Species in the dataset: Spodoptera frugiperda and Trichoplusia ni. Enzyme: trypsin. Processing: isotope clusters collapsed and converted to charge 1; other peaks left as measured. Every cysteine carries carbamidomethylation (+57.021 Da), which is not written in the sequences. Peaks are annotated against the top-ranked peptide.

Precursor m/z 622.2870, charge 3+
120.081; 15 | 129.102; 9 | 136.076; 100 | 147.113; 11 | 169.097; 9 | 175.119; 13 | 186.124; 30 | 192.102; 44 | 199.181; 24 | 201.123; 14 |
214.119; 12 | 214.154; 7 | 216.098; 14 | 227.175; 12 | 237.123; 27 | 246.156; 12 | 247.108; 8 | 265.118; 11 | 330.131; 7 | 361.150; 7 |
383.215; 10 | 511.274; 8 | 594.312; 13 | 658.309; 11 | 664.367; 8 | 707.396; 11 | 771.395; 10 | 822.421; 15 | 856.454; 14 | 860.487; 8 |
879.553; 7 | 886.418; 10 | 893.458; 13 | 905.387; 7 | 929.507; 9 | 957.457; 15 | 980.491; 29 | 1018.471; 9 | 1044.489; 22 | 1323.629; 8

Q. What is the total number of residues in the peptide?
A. 16 residues in total.

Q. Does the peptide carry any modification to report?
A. Yes, oxidation on M12.

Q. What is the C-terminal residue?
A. R = arginine.

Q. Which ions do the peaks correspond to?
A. 175.119 is y1 +R, 246.156 is y2 +A, 383.215 is y3 +H, 511.274 is y4 +Q, 658.309 is y5 +M[Oxidation], 771.395 is y6 +I, 886.418 is y7 +D, 957.457 is y8 +A, 1044.489 is y9 +S, 265.118 is b2 +YT, 594.312 is y5-CH4SO, 707.396 is y6-CH4SO, 822.421 is y7-CH4SO, 893.458 is y8-CH4SO, 980.491 is y9-CH4SO, 1323.629 is y12-CH4SO, 247.108 is b2-H2O, 361.150 is b3-H2O, 237.123 is a2, 186.124 is internal NV-CO, 201.123 is internal LS, 214.119 is internal NV, 216.098 is internal TN, 330.131 is internal VDD, 136.076 is Imm-Y

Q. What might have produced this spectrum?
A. {"YTNVDDLSADIM[Oxidation]QHAR": 0.99}